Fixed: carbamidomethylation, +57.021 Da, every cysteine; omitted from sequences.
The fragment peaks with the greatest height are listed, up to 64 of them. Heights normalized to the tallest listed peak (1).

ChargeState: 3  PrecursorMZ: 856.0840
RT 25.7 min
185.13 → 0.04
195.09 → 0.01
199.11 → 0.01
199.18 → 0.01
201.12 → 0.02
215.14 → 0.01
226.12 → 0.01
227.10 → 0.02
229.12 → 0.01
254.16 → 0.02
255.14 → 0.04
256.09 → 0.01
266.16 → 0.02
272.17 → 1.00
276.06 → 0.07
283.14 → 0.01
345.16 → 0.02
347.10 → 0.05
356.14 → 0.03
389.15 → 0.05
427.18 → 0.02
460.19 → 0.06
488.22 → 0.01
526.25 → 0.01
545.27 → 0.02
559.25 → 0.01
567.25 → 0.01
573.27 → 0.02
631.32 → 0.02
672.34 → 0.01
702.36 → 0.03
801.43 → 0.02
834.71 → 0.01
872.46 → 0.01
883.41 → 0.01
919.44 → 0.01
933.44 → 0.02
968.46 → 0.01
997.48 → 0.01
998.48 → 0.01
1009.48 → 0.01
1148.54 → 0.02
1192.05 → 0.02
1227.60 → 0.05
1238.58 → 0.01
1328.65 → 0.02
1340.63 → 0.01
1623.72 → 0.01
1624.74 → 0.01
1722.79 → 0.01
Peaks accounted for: 185.13 -> b2, 195.09 -> int. GH, 199.11 -> int. TP, 201.12 -> int. DL-CO, 227.10 -> int. PE, 229.12 -> int. DL, 254.16 -> y2-H2O, 255.14 -> y2-NH3, 266.16 -> int. HK, 272.17 -> y2, 276.06 -> int. CD, 345.16 -> b3, 347.10 -> int. ACD, 356.14 -> int. PEE, 389.15 -> int. CDL, 427.18 -> int. PEEA, 460.19 -> b4, 488.22 -> int. CDLV, 526.25 -> int. PEEAV, 545.27 -> a5, 573.27 -> b5, 631.32 -> y5, 672.34 -> b6, 702.36 -> y6, 801.43 -> y7, 872.46 -> y8, 883.41 -> b16(2+), 968.46 -> b18(2+), 997.48 -> y18(2+), 1227.60 -> y11, 1238.58 -> b11, 1328.65 -> y12
ID: IACDLVDEGHKTPEEAVAMIDPR
Certainty: 99%
Mods: only the fixed ones; Chemical formula: C108H176N30O38S2; Theoretical neutral mass: 2565.2203 Da; Bonds covered: 12 of 22; Precursor neutral mass: 2565.230 Da; Stretches of unproven order: I1-A2, D7-K11, P13-E15, M19-D21, P22-R23

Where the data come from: Digestion of the proteins employed trypsin. The mass spectrometer used was Q Exactive, with HCD as the fragmentation method.